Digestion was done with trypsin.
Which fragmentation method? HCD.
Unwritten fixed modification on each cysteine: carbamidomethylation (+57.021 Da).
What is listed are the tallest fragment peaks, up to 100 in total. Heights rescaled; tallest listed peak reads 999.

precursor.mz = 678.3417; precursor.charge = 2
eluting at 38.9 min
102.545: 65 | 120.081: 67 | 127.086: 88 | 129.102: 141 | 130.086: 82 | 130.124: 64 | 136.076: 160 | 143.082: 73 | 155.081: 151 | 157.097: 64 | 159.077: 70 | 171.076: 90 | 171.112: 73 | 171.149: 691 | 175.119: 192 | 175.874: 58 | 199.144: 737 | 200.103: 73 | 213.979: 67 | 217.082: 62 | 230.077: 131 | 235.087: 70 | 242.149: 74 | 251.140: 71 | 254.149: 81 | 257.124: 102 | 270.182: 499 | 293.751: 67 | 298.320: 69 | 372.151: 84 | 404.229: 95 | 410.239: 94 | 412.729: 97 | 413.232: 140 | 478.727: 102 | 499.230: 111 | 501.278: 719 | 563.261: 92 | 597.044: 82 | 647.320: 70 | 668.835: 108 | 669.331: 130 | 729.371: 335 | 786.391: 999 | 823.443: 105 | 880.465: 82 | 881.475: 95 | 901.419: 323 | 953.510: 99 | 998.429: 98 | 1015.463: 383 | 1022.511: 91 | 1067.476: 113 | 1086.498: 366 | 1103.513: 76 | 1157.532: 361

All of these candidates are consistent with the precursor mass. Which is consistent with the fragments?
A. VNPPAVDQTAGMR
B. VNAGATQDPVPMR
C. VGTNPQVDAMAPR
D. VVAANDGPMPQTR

It's D: VVAANDGPMPQTR.

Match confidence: very strong
Annotated peaks: 127.09 = GP-CO internal; 143.08 = AA internal; 155.08 = GP internal; 171.11 = VA internal; 171.15 = a2; 175.12 = y1; 199.14 = b2; 230.08 = ND internal; 242.15 = VAA internal; 257.12 = AAN internal; 270.18 = b3; 372.15 = AAND internal; 404.23 = y3; 499.23 = y9-H2O++; 501.28 = y4; 669.33 = precursor-H2O++; 729.37 = y6; 786.39 = y7; 901.42 = y8; 998.43 = y9-NH3; 1015.46 = y9; 1086.50 = y10; 1157.53 = y11